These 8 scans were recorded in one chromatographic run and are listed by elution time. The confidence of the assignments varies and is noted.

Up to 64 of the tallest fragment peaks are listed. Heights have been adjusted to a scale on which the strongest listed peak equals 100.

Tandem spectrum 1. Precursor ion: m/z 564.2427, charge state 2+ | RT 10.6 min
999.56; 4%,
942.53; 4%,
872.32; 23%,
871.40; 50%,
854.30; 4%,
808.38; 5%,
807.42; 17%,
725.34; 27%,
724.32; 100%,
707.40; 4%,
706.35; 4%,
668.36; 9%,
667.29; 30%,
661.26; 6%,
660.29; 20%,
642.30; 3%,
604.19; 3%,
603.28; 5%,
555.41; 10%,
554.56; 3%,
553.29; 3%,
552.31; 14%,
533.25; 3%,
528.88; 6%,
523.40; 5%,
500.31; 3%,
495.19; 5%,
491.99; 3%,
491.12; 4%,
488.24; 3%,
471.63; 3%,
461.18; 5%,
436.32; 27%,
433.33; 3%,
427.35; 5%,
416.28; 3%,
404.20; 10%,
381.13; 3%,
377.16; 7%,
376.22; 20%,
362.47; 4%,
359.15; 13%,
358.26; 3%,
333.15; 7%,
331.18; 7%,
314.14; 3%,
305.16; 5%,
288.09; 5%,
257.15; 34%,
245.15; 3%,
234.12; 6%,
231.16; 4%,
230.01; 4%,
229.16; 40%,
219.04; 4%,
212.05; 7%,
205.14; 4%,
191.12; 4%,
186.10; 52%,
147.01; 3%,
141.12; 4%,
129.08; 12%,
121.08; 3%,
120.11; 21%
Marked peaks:
mz,ion
120.11,Imm-F
129.08,b2
147.01,y1
186.10,b3
229.16,a4
234.12,y2
257.15,b4
376.22,a5
381.13,y3
404.20,b5
436.32,y8++
461.18,b6
495.19,y4
500.31,y10++
528.88,y11++
552.31,y5
553.29,y5 isotope
555.41,p-H2O++
667.29,y6
668.36,y6 isotope
706.35,y7-H2O
724.32,y7
725.34,y7 isotope
854.30,y8-NH3
871.40,y8
872.32,y8 isotope
942.53,y9
999.56,y10
Matches:
1) AGGAFGN[Deamidated]GNM[Oxidation]SK, 95%
Formula: C45H70N14O18S
Monoisotopic mass: 1126.4713 Da
Precursor error: -0.4 ppm
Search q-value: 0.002
Source protein: Cellulosome anchoring protein cohesin region (Ccel_0728, B8I7V0)
Species: Ruminiclostridium cellulolyticum
Observed mass: 1126.471 Da

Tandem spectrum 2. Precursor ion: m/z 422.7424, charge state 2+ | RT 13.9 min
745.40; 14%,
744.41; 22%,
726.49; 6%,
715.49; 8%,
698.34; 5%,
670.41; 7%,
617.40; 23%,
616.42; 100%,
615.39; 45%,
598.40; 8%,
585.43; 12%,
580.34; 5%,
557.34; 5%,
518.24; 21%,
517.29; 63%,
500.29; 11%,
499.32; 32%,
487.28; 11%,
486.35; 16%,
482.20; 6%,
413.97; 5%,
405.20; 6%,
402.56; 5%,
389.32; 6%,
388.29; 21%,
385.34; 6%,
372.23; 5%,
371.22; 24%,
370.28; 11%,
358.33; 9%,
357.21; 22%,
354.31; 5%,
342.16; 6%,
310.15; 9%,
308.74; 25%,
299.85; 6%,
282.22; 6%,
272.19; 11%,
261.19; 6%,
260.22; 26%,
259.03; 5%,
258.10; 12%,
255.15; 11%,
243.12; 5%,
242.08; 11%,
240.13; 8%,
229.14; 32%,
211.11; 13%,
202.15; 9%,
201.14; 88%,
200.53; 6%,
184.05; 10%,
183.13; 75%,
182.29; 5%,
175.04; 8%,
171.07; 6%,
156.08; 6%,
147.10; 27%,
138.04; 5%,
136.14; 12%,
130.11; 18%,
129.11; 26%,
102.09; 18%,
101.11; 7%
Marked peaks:
mz,ion
102.09,a1
129.11,y1-H2O
147.10,y1
201.14,a2
211.11,b2-H2O
229.14,b2
260.22,y2
308.74,y5++
310.15,b3-H2O
370.28,y3-H2O
371.22,y3-NH3
372.23,y3-NH3 isotope
388.29,y3
389.32,y3 isotope
517.29,y4
518.24,y4 isotope
557.34,a5
585.43,b5
598.40,y5-H2O
616.42,y5
617.40,y5 isotope
670.41,a6
698.34,b6
715.49,y6
Matches:
1) EVVEQLK, 99%
Formula: C37H65N9O13
Monoisotopic mass: 843.4702 Da
Precursor error: +0.1 ppm
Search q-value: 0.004
Source protein: L-arabinose isomerase (Ccel_1033, B8I9D5)
Species: Ruminiclostridium cellulolyticum
Observed mass: 843.470 Da

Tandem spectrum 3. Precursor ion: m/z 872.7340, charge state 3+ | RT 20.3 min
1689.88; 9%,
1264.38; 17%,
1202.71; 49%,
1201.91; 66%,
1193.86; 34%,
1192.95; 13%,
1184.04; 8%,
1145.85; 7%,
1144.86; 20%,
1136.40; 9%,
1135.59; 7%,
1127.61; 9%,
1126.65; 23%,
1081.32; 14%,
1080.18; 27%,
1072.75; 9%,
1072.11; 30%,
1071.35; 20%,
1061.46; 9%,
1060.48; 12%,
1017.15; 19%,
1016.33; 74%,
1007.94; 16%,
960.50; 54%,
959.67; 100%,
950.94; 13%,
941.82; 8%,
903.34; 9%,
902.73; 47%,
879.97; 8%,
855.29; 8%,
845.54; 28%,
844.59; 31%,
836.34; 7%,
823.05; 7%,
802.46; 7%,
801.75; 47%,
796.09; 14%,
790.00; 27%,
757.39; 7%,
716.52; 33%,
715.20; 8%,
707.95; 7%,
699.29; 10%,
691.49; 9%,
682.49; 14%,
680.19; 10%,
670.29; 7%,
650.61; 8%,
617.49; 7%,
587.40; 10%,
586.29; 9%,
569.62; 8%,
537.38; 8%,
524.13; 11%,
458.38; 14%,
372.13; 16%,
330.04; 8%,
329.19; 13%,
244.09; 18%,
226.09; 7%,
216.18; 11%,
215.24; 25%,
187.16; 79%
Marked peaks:
mz,ion
187.16,a2
215.24,b2
226.09,y4++
329.19,b3
458.38,b4
537.38,y5
586.29,b5
682.49,y6-H2O or b6-NH3
699.29,b6
715.20,b13++
716.52,y13++
801.75,y15++ or y22+++
844.59,y8
902.73,y17++
959.67,y9 or y18++
1016.33,y19++
1060.48,y10
1061.46,y10 isotope
1071.35,y20-H2O++
1080.18,y20++
1135.59,y21-H2O++
1144.86,y21++
1201.91,y22++
Matches:
1) TINEQLNDSAVNEKTN[Deamidated]SGYSSESK, 75%
2) TINEQLNDSAVN[Deamidated]EKTNSGYSSESK, 10%
These differ only in where the modification sits.
Source protein: Uncharacterized protein (Ccel_0835, B8I8H9)
Species: Ruminiclostridium cellulolyticum
Observed mass: 2615.180 Da

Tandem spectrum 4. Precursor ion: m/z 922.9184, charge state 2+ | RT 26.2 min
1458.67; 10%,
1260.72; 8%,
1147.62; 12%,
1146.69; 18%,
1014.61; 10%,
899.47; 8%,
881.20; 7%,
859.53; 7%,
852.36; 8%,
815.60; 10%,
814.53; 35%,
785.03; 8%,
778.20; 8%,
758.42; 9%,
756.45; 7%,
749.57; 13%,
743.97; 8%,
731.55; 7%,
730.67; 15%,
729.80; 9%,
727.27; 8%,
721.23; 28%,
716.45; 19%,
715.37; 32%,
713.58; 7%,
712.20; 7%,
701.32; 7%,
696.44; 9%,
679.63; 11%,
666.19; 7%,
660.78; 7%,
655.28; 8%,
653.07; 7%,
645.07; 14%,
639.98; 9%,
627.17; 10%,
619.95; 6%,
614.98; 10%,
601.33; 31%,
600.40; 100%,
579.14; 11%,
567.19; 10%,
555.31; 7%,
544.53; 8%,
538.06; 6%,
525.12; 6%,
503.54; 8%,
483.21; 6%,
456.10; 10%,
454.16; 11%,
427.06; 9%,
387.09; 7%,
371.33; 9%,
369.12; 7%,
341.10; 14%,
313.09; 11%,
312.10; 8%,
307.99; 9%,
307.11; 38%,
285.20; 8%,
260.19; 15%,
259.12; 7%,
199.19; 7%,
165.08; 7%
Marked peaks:
mz,ion
259.12,b2
260.19,y2
312.10,b3-H2O
313.09,b3-NH3
369.12,b4-H2O
371.33,y3-H2O
387.09,b4
567.19,b6-H2O
600.40,y5
601.33,y5 isotope
715.37,y6
716.45,y6 isotope
729.80,y12++
749.57,y13-H2O++
758.42,y13++
785.03,y14-H2O++
814.53,y7
815.60,y7 isotope
1146.69,y9
1147.62,y9 isotope
1260.72,y10
1458.67,y12
Matches:
1) EEAGPTNNW[Dioxidation]VDPNELK, 85%
Formula: C78H117N21O31
Monoisotopic mass: 1843.8224 Da
Precursor error: -0.1 ppm
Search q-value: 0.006
Source protein: Phosphoenolpyruvate carboxykinase [GTP] (pckG, B8I519)
Species: Ruminiclostridium cellulolyticum
Observed mass: 1843.822 Da

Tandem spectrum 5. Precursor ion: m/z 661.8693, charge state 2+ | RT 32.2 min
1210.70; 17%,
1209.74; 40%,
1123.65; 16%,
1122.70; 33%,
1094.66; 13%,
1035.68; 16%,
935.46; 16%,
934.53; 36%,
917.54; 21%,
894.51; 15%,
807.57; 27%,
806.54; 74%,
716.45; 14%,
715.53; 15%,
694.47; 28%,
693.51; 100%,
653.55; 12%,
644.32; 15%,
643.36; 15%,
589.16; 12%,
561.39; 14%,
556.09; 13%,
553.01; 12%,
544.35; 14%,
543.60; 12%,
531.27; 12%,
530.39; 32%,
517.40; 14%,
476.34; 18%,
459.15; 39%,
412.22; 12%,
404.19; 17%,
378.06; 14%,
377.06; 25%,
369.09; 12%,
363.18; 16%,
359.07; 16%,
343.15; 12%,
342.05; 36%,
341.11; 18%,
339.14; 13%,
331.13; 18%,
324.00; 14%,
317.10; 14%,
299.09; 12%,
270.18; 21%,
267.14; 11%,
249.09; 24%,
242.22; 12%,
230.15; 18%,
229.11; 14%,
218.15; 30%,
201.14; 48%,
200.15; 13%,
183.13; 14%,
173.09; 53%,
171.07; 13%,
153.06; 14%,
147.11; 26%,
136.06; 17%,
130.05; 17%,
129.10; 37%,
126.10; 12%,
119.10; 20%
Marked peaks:
mz,ion
129.10,y1-H2O
136.06,Imm-Y
147.11,y1
173.09,a2
183.13,b2-H2O
200.15,y2-H2O
201.14,b2
218.15,y2
270.18,b3-H2O
331.13,y3
459.15,y4
517.40,b5
530.39,y5
531.27,y5 isotope
693.51,y6
694.47,y6 isotope
806.54,y7
807.57,y7 isotope
917.54,y8-NH3
934.53,y8
935.46,y8 isotope
1035.68,y9
1122.70,y10
1123.65,y10 isotope
1209.74,y11
1210.70,y11 isotope
Matches:
1) ISSTQIYAQIAK, 99%
Formula: C59H99N15O19
Monoisotopic mass: 1321.7242 Da
Precursor error: -0.1 ppm
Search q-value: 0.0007
Source protein: Tyrosine recombinase XerC (xerC, B8I2V9)
Species: Ruminiclostridium cellulolyticum
Observed mass: 1321.724 Da

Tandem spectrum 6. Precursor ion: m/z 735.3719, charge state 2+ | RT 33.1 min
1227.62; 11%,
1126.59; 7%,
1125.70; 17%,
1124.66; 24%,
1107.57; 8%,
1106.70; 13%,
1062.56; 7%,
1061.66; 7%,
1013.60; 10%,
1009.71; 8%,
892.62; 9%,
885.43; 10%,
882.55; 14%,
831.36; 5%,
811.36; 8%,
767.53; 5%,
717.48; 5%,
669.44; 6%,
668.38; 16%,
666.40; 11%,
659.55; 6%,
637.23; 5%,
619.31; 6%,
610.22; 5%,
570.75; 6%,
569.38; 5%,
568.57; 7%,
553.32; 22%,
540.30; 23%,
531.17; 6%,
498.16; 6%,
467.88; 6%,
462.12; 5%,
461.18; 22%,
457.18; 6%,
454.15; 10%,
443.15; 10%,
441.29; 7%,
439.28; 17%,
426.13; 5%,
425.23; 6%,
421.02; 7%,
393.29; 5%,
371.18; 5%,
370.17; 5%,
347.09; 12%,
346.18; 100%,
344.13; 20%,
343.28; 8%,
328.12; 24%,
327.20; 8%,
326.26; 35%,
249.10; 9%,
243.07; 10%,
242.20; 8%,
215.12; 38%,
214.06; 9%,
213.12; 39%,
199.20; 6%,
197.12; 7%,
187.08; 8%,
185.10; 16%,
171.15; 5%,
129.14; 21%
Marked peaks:
mz,ion
215.12,a2
243.07,b2
249.10,y2
326.26,b3-H2O
328.12,y3-H2O
344.13,b3
346.18,y3
439.28,b4-H2O
443.15,y4-H2O
457.18,b4
461.18,y4
462.12,y4 isotope
811.36,b7
882.55,a8
885.43,y8
892.62,b8-H2O
1009.71,b9
1013.60,y9
1106.70,b10-H2O
1124.66,b10
1125.70,b10 isotope
1227.62,y11
Matches:
1) EITIKPEVVDPDD, 99%
Formula: C64H104N14O25
Monoisotopic mass: 1468.7297 Da
Precursor error: -0.3 ppm
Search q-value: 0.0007
Source protein: Nucleoid-associated protein Ccel_0243 (Ccel_0243, B8I550)
Species: Ruminiclostridium cellulolyticum
Observed mass: 1468.729 Da

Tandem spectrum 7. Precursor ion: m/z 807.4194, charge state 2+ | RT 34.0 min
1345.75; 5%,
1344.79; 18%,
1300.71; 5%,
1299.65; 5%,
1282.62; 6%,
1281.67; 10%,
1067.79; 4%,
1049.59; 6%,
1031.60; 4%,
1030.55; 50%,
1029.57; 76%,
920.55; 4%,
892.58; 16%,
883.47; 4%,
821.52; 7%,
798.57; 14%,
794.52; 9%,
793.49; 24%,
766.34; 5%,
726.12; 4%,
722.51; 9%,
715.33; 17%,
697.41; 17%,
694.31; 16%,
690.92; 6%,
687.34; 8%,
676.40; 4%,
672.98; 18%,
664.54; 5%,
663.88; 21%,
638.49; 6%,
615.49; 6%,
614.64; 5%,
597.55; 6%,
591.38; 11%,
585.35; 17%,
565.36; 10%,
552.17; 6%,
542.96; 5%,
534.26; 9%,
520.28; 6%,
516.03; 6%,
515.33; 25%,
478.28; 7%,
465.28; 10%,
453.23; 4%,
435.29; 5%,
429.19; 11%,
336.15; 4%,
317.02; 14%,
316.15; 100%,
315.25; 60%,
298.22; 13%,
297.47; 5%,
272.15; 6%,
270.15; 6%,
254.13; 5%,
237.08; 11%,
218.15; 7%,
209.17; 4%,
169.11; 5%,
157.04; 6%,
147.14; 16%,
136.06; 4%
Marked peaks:
mz,ion
136.06,Imm-Y
147.14,y1
157.04,b2
218.15,y2
270.15,b3
298.22,y3-NH3
315.25,y3
478.28,y4
515.33,y9++
565.36,y5
585.35,b5
663.88,y11-H2O++
672.98,y11++
676.40,y6-H2O
694.31,y6
722.51,b6
793.49,y7
794.52,y7 isotope
798.57,p-H2O++
821.52,b7
892.58,y8
920.55,b8
1029.57,y9
1030.55,y9 isotope
1049.59,b9
1281.67,b11-H2O
1282.62,b11-H2O isotope
1299.65,b11
1300.71,b11 isotope
1344.79,y11
1345.75,y11 isotope
Matches:
1) VGLPW[Dioxidation]HVVESYPAK, 90%
Formula: C76H112N18O21
Monoisotopic mass: 1612.8249 Da
Precursor error: -0.4 ppm
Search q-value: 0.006
Source protein: Glucanase (Ccel_0732, B8I7V4)
Species: Ruminiclostridium cellulolyticum
Observed mass: 1612.824 Da

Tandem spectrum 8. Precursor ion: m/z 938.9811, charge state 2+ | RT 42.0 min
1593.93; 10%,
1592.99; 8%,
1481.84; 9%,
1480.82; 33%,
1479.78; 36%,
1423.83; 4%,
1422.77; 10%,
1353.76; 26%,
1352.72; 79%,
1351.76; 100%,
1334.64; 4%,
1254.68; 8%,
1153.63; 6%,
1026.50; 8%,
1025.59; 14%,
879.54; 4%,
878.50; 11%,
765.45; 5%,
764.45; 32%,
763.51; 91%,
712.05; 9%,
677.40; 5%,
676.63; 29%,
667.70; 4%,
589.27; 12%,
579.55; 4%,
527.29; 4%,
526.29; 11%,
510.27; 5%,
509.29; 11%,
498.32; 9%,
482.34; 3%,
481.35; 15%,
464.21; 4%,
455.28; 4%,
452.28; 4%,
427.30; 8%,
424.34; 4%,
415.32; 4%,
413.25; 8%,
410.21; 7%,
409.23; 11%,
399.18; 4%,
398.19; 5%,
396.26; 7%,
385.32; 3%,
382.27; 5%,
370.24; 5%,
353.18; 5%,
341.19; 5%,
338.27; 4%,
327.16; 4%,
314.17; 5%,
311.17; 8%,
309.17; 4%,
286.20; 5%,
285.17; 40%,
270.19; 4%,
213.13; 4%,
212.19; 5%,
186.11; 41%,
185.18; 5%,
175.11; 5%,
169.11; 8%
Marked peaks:
mz,ion
169.11,b2-NH3
175.11,y1
186.11,b2
285.17,b3
338.27,y2
370.24,a4
398.19,b4
409.23,y3
427.30,a5
455.28,b5
498.32,a6
509.29,b6-NH3
510.27,b6-NH3 isotope
526.29,b6
527.29,b6 isotope
579.55,y5
676.63,y12++
712.05,y13++
763.51,y7
764.45,y7 isotope
878.50,y8
879.54,y8 isotope
1025.59,y9
1026.50,y9 isotope
1153.63,y10
1254.68,y11
1334.64,y12-NH3
1351.76,y12
1352.72,y12 isotope
1422.77,y13
1423.83,y13 isotope
1479.78,y14
1480.82,y14 isotope
1592.99,y15
Matches:
1) GQVLGAPTQFN[Deamidated]PSGIAYR, 98%
Formula: C84H129N23O26
Monoisotopic mass: 1875.9479 Da
Precursor error: -0.1 ppm
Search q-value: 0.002
Source protein: Extracellular solute-binding protein family 1 (Ccel_2112, B8I424)
Species: Ruminiclostridium cellulolyticum
Observed mass: 1875.948 Da

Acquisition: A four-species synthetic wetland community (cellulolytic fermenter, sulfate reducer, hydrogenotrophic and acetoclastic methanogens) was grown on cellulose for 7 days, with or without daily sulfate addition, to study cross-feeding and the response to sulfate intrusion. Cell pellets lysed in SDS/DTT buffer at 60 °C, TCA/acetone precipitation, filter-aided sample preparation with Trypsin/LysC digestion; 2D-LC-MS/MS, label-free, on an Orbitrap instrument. Recorded for this sample: organism: Ruminiclostridium cellulolyticum + Desulfovibrio vulgaris + Methanospirillum hungatei + Methanosaeta concilii; strain: H10 + Hildenborough + JF-1 + GP6; material: cells (quad-culture cell pellet); medium: modified VM medium with 10 g/L cellulose. Digestion of the proteins employed trypsin. Which instrument and fragmentation? LTQ Orbitrap Elite and HCD. MS2 resolution: low (0.5 m/z tolerance).